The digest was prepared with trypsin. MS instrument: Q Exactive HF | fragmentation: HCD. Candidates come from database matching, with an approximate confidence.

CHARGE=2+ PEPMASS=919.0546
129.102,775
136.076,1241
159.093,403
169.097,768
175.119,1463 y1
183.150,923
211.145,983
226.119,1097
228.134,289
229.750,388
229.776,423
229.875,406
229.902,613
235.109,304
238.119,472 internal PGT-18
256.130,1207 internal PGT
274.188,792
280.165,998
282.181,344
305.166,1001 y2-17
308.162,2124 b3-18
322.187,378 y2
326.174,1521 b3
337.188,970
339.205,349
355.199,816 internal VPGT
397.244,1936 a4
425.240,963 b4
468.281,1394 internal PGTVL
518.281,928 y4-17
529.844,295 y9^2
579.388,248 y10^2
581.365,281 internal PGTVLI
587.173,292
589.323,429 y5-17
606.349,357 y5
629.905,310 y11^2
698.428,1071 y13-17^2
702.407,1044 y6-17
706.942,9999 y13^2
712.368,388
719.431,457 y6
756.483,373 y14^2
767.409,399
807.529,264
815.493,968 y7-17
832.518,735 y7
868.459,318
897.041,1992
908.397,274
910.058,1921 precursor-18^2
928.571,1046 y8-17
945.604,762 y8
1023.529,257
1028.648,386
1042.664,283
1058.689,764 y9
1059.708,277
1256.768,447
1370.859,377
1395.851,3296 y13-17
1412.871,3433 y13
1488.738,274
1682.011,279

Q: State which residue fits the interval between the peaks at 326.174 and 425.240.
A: Spacing 99.066 -> valine (V), residue mass 99.068.

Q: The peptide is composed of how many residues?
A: It contains 17 residues.

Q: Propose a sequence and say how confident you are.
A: [Gln->pyro-Glu]-QTLVPGTVLILLAGRFR
P(correct): 0.99
Competing matches: none found

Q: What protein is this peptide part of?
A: 60S ribosomal protein L6 (BJF96_g4829, A0A2J8C4L0), residues 52 to 68.

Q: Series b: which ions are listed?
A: b3 and b4.

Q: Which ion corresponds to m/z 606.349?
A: The ion observed at m/z 606.349 is y5. It represents the last 5 residues (AGRFR), charge 1+.

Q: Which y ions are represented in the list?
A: y1, y2, y5, y6, y7, y8, y9, y10, y11, y13 and y14.